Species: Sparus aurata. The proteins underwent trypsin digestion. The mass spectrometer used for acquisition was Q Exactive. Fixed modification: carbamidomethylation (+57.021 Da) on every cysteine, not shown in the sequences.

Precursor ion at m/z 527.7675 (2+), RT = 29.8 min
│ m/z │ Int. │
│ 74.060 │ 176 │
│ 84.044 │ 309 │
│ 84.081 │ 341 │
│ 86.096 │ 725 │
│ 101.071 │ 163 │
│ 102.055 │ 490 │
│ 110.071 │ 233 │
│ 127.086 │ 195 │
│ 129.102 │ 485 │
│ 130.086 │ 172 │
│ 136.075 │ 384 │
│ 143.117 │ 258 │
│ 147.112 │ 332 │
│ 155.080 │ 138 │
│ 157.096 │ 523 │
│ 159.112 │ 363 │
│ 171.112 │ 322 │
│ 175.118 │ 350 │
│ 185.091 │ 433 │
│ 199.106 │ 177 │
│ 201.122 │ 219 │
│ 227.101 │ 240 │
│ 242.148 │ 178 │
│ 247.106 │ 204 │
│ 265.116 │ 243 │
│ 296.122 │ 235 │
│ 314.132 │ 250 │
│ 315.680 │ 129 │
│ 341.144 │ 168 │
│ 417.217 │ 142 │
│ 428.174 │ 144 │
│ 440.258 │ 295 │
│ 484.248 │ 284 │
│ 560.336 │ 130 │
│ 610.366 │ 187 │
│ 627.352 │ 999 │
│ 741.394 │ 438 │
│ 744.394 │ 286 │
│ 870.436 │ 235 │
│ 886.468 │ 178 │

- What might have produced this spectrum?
  SPENPLNQR [99%]

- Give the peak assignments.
  84.044: Imm-E-H2O
86.096: Imm-L/I
101.071: Imm-Q
102.055: Imm-E
157.096: a2+
175.118: y1+
185.091: b2+
199.106: int PE-CO
227.101: int PE
296.122: b3-H2O+
314.132: b3+
341.144: int PEN
417.217: y3+
428.174: b4+
484.248: y8++
627.352: y5+
741.394: y6+
870.436: y7+

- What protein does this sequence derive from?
  Coiled-coil domain containing 124 (CCDC124, A0A671UEC0), residues 207 to 215.

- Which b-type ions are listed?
  b2, b3 and b4.